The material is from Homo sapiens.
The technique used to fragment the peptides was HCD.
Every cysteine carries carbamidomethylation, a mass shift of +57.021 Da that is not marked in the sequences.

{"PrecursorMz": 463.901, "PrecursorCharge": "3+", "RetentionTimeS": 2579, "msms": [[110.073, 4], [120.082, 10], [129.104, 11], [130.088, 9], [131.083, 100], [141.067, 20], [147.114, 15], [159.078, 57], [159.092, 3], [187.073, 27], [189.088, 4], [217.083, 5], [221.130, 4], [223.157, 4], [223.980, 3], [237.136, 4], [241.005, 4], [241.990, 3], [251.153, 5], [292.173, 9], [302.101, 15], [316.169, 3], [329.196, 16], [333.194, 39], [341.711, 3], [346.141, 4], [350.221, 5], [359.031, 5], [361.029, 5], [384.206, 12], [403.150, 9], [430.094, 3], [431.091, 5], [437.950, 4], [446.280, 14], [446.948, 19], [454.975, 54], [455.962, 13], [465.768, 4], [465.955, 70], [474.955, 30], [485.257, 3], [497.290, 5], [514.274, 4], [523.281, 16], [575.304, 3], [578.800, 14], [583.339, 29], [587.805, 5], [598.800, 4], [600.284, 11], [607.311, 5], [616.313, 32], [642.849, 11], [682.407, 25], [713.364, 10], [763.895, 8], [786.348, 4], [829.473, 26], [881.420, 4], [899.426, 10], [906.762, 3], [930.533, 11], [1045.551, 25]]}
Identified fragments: [(110.073, "Imm-H"), (120.082, "Imm-F"), (129.104, "y1-H2O+"), (130.088, "y1-NH3+"), (131.083, "a2+"), (141.067, "b2-H2O+"), (147.114, "y1+"), (159.078, "b2+"), (159.092, "Imm-W"), (187.073, "int(GE)"), (189.088, "int(DT-CO)"), (217.083, "int(DT)"), (223.157, "int(HI-CO)"), (237.136, "int(VH)"), (251.153, "int(HI)"), (292.173, "y4++"), (302.101, "int(GED)"), (316.169, "y2-NH3+"), (333.194, "y2+"), (341.711, "y5++"), (350.221, "int(VHI)"), (384.206, "int(FVH)"), (403.150, "int(GEDT)"), (446.280, "y3+"), (465.768, "y7++"), (485.257, "int(TFVH)"), (497.290, "int(FVHI)"), (514.274, "y8-H2O++"), (523.281, "y8++"), (578.800, "y9-H2O++"), (583.339, "y4+"), (587.805, "y9++"), (607.311, "y10-H2O++"), (616.313, "y10++"), (682.407, "y5+"), (829.473, "y6+"), (930.533, "y7+"), (1045.551, "y8+")]
Candidate sequences:
1. SAGEDTFVHIWK [firm, 99%]
Modified residues: none
Calculated mass: 1388.6725 Da
Bond coverage: 10 of 11
From protein: WD repeat-containing protein 54 (WDR54, Q9H977)
Taxon: Homo sapiens
Stretches of unproven order: S1-A2